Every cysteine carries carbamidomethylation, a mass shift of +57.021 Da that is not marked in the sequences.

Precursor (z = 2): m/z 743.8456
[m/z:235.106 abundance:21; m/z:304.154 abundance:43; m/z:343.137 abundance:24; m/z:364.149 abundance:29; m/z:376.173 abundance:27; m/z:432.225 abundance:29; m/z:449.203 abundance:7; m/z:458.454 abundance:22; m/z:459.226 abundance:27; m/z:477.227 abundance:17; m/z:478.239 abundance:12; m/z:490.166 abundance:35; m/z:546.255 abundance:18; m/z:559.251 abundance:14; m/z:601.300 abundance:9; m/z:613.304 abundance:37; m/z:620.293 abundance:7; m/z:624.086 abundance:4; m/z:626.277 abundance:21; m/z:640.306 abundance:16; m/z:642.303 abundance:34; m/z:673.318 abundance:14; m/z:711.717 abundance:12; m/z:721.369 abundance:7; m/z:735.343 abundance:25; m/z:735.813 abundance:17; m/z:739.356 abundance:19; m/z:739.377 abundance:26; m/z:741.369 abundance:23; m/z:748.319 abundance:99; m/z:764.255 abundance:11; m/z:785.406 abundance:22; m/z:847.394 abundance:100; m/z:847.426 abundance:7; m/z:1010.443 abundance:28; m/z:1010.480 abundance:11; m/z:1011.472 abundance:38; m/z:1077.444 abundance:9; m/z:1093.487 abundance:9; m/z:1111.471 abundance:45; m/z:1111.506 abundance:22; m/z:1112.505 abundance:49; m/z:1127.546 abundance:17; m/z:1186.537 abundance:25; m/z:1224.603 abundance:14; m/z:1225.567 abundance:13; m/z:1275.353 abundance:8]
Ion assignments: 235.106 (a_2) | 432.225 (y_3) | 459.226 (b_4-H2O) | 477.227 (b_4) | 546.255 (y_4) | 640.306 (b_5) | 721.369 (b_6-H2O) | 735.343 (p-NH3++) | 739.356 (b_6) | 748.319 (y_6) | 847.394 (y_7) | 1010.443 (y_8) | 1093.487 (y_9-H2O) | 1111.506 (y_9) | 1224.603 (y_10)
Putative IDs:
  FDITYVDSNQER: 0.99
Modified residues: none
Chemical formula: C64H95N17O24
Monoisotopic mass: 1485.6736 Da
Intensity explained: 40%
Observed mass: 1485.677 Da
Order not fixed by the main ion series: F1-D2, D7-S8, Q10-R12

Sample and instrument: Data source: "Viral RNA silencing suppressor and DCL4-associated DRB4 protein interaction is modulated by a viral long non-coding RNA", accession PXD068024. The sample analysed here came from Nicotiana benthamiana. Digestion of the proteins employed trypsin.